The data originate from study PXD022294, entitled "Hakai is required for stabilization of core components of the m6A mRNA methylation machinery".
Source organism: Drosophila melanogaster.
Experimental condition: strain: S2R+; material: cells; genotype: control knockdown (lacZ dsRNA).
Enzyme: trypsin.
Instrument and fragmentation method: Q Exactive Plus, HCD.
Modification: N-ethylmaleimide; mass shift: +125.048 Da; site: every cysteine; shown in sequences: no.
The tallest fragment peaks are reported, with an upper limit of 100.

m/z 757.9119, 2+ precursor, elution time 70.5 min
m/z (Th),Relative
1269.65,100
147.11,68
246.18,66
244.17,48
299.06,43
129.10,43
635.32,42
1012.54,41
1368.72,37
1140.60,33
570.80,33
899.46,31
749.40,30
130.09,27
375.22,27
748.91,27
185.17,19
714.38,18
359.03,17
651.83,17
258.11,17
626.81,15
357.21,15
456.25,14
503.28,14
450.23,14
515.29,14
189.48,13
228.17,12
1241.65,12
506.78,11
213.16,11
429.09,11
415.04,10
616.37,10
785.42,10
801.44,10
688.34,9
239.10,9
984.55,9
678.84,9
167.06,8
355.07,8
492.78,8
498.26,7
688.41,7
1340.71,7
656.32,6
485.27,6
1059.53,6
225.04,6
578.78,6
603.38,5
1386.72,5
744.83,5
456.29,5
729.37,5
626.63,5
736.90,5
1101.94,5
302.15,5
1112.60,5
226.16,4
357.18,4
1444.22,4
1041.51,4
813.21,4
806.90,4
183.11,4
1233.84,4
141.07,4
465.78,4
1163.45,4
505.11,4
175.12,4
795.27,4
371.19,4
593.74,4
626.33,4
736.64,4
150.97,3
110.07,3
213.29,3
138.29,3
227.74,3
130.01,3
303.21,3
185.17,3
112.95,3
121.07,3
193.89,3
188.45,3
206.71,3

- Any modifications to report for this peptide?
  No reportable modification.

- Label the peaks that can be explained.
  147.11,y(1)
246.18,y(2)
375.22,y(3)
503.28,y(4)
616.37,y(5)
801.44,y(7)
1059.53,y(9)
651.83,y(11) 2+
213.16,b(2)
456.29,b(4)
714.38,b(6)
785.42,b(7)
899.46,b(8)
450.23,b(8) 2+
1012.54,b(9)
506.78,b(9) 2+
1140.60,b(10)
570.80,b(10) 2+
1269.65,b(11)
635.32,b(11) 2+
1368.72,b(12)
129.10,y(1)-H2O
130.09,y(1)-NH3
228.17,y(2)-H2O
357.21,y(3)-H2O
485.27,y(4)-H2O
1041.51,y(9)-H2O
498.26,b(9)-NH3 2+
626.33,b(11)-H2O 2+
626.81,b(11)-NH3 2+
185.17,a(2)
984.55,a(9)
1112.60,a(10)
1241.65,a(11)
1340.71,a(12)
748.91,p-H2O 2+
749.40,p-NH3 2+
258.11,internal QE
357.18,internal QEV
371.19,internal LQE

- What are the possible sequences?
  LVSREEANLQEVK
P(correct): 99%

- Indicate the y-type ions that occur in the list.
  y1, y2, y3, y4, y5, y7, y9 and y11.

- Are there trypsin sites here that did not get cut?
  Total missed: 1 (after R4).